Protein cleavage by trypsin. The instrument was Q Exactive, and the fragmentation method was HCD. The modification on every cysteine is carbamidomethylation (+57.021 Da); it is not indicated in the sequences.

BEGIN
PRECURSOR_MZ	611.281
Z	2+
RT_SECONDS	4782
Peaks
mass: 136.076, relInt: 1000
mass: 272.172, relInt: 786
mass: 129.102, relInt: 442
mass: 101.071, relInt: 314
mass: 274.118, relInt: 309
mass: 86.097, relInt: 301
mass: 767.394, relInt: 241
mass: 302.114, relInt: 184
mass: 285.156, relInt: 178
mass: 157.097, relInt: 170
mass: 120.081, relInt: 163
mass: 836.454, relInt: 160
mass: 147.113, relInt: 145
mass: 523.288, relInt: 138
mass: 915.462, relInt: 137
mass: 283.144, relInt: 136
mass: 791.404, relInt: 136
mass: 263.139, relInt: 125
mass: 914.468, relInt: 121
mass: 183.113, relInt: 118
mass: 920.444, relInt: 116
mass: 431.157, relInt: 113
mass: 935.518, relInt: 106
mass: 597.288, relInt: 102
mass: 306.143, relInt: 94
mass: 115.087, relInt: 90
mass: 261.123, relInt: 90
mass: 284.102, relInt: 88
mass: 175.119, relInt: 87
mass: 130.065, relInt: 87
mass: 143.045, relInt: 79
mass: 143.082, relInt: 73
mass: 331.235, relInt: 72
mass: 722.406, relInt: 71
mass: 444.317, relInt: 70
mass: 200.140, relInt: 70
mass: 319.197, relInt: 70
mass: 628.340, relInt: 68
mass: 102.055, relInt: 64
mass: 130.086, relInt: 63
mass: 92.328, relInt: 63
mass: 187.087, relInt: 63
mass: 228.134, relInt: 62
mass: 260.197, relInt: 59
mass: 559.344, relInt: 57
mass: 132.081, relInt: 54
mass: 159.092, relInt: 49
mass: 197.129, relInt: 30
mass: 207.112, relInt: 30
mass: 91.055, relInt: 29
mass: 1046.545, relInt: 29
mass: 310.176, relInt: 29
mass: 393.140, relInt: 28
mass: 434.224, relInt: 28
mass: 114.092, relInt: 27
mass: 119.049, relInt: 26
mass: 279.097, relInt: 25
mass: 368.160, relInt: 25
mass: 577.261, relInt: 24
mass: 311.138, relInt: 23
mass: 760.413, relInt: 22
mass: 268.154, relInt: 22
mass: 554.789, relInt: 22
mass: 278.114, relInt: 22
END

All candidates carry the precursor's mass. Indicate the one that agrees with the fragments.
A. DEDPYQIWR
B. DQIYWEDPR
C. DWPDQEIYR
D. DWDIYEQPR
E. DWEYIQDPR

E: DWEYIQDPR. The counts of b and y ions that match are 1 for A, 2 for B, 3 for C, 4 for D and 7 for E.

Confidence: 99%
Ion assignments: 175.119 [y1], 272.172 [y2], 628.340 [y5], 791.404 [y6], 920.444 [y7], 302.114 [b2], 431.157 [b3], 284.102 [b2-H2O], 274.118 [a2], 86.097 [L/I immonium], 101.071 [Q immonium], 102.055 [E immonium], 136.076 [Y immonium], 159.092 [W immonium]
Probably co-isolated: GVQVNYDLALK/2 at m/z 610.34, with 147.113 [y1], 157.097 [b2], 260.197 [y2], 285.156 [b3], 331.235 [y3], 444.317 [y4], 559.344 [y5], 722.406 [y6], 836.454 [y7], 935.518 [y8]